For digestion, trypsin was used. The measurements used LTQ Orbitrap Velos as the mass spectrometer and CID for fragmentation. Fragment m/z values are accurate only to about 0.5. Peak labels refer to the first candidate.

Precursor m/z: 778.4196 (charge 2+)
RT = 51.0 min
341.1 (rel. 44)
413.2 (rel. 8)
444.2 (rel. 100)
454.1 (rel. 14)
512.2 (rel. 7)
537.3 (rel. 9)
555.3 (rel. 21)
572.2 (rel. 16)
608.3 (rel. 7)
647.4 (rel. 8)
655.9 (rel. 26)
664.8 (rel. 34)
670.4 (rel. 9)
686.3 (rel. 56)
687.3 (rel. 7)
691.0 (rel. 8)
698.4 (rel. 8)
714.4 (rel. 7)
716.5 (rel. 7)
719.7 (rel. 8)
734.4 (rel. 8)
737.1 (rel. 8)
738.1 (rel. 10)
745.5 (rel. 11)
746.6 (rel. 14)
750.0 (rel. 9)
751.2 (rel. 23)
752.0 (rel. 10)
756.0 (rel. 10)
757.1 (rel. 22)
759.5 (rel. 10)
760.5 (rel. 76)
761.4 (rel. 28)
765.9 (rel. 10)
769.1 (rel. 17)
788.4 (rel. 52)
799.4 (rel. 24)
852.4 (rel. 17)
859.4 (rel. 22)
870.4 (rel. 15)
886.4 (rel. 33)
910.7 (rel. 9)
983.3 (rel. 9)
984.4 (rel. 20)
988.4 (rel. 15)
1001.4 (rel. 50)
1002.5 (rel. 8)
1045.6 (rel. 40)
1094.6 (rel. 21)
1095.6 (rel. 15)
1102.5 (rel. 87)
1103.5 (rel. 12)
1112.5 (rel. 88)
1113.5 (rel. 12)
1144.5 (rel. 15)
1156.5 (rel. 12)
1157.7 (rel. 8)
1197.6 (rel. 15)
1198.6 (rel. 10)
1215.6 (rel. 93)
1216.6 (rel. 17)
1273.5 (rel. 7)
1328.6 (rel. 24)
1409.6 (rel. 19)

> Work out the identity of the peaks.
{"y4": 444.2, "y5": 572.2, "y6": 686.3, "y7": 799.4, "y8": 886.4, "y9": 1001.4, "y10": 1102.5, "y11": 1215.6, "y11++": 608.3, "y12": 1328.6, "y12++": 664.8, "b3": 341.1, "b4": 454.1, "b5": 555.3, "b6": 670.4, "b8": 870.4, "b9": 984.4, "b10": 1112.5, "b13": 1409.6, "y11-H2O": 1197.6, "b5-H2O": 537.3, "b8-H2O": 852.4, "b10-H2O": 1094.6, "y6 M+1": 687.3, "y9 M+1": 1002.5, "b10-H2O M+1": 1095.6, "y10 M+1": 1103.5, "b10 M+1": 1113.5, "y11 M+1": 1216.6}

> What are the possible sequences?
NLILTDSINQPAEK
Confidence in the match: high, 99%

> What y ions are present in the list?
y4, y5, y6, y7, y8, y9, y10, y11 and y12.

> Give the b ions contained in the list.
b3, b4, b5, b6, b8, b9, b10 and b13.